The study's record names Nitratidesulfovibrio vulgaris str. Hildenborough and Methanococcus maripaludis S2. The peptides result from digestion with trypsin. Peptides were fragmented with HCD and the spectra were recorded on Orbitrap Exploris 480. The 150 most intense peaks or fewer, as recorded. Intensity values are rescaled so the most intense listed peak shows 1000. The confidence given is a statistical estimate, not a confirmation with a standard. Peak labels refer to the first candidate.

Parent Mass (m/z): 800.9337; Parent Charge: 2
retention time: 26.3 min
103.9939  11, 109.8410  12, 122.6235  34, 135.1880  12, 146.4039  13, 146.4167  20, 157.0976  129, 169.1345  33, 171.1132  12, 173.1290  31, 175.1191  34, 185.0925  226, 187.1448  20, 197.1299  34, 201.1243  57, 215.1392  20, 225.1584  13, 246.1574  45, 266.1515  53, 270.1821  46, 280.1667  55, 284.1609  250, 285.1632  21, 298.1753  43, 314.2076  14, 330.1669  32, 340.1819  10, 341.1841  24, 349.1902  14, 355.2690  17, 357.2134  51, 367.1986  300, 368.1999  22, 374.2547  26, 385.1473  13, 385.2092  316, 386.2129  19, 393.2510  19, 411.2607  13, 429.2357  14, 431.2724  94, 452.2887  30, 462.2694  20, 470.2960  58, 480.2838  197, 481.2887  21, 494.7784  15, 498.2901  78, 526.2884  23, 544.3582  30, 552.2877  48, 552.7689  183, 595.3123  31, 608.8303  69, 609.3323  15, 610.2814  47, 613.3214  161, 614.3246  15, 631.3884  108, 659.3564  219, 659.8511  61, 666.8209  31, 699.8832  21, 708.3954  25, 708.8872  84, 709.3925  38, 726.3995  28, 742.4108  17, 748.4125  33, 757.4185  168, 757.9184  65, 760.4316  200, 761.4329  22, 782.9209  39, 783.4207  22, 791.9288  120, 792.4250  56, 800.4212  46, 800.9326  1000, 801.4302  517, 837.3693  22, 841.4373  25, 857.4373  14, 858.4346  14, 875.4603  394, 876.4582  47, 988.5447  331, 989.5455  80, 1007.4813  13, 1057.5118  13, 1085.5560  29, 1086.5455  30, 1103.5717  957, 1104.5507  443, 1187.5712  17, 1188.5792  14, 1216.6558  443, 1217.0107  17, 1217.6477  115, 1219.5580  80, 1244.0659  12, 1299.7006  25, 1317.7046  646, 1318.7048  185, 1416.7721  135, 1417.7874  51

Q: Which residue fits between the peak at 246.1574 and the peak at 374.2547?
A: gap=128.0973; residue=lysine (K); residue mass=128.0950

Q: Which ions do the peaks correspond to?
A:
mz,ion
175.1191,y1 +R
246.1574,y2 +A
374.2547,y3 +K
431.2724,y4 +G
544.3582,y5 +I
631.3884,y6 +S
760.4316,y7 +E
875.4603,y8 +D
988.5447,y9 +I
494.7784,y9 2+
1103.5717,y10 +D
552.2877,y10 2+
1216.6558,y11 +I
608.8303,y11 2+
1317.7046,y12 +T
659.3564,y12 2+
1416.7721,y13 +V
708.8872,y13 2+
757.4185,y14 2+ +P
185.0925,b2 +SP
284.1609,b3 +V
385.2092,b4 +T
498.2901,b5 +I
613.3214,b6 +D
726.3995,b7 +I
841.4373,b8 +D
1057.5118,b10 +ES
1085.5560,y10-H2O
1086.5455,y10-NH3
1299.7006,y12-H2O
699.8832,y13-H2O 2+
748.4125,y14-H2O 2+
266.1515,b3-H2O
367.1986,b4-H2O
480.2838,b5-H2O
595.3123,b6-H2O
708.3954,b7-H2O
157.0976,a2
357.2134,a4
470.2960,a5
791.9288,p-H2O 2+
800.9326,p 2+
169.1345,internal PV-CO
171.1132,internal IG
173.1290,internal VT-CO
187.1448,internal TI-CO
197.1299,internal PV
201.1243,internal VT
215.1392,internal TI
280.1667,internal PVT-H2O
298.1753,internal PVT
314.2076,internal VTI
330.1669,internal TID
411.2607,internal PVTI
429.2357,internal VTID
526.2884,internal PVTID
285.1632,b3 isotope
368.1999,b4-H2O isotope
386.2129,b4 isotope
481.2887,b5-H2O isotope
609.3323,y11 2+ isotope
614.3246,b6 isotope
709.3925,y13 2+ isotope
757.9184,y14 2+ isotope
761.4329,y7 isotope
792.4250,p-H2O 2+ isotope
801.4302,p 2+ isotope
876.4582,y8 isotope
989.5455,y9 isotope
1318.7048,y12 isotope
1417.7874,y13 isotope

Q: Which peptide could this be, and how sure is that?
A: SPVTIDIDESIGKAR
Estimated probability: 0.99
Other contenders: none

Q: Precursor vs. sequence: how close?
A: Error in ppm: +3.8 (calculated m/z 800.9307).